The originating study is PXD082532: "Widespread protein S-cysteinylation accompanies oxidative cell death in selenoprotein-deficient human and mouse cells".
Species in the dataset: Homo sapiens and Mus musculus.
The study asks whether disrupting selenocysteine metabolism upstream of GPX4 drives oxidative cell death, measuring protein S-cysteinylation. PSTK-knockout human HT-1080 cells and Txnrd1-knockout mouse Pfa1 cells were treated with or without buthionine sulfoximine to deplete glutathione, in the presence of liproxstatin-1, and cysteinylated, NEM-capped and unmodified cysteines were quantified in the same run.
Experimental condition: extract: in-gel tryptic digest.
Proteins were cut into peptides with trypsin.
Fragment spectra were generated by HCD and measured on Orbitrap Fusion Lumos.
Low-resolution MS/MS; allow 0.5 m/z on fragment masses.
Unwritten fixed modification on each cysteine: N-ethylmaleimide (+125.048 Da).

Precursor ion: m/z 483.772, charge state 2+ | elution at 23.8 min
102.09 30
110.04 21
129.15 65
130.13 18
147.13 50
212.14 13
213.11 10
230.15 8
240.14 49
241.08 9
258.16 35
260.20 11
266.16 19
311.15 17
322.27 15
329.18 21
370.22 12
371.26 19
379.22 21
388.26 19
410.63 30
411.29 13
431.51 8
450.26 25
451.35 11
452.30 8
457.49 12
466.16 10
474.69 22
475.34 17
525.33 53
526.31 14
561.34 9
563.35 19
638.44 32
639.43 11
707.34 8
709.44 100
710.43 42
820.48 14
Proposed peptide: (ac)-SQAIHQLK - 85%
Modifications: acetylation on the N-terminus
Elemental formula: C42H71N13O13
Calculated monoisotopic mass: 965.5294 Da
From protein: Lysine--tRNA ligase (KARS1, Q15046)
Species: Homo sapiens
Measured neutral mass: 965.529 Da
What each peak is: a1 (102.09) | imm(H) (110.04) | y1-H2O (129.15) | y1 (147.13) | a2 (230.15) | b2-H2O (240.14) | b2 (258.16) | y2 (260.20) | b3-H2O (311.15) | b3 (329.18) | y3-H2O (370.22) | y3-NH3 (371.26) | y3 (388.26) | prec-H2O^2 (474.69) | y4 (525.33) | y4 13C (526.31) | b5-H2O (561.34) | y5 (638.44) | y5 13C (639.43) | b6 (707.34) | y6 (709.44) | y6 13C (710.43) | b7 (820.48)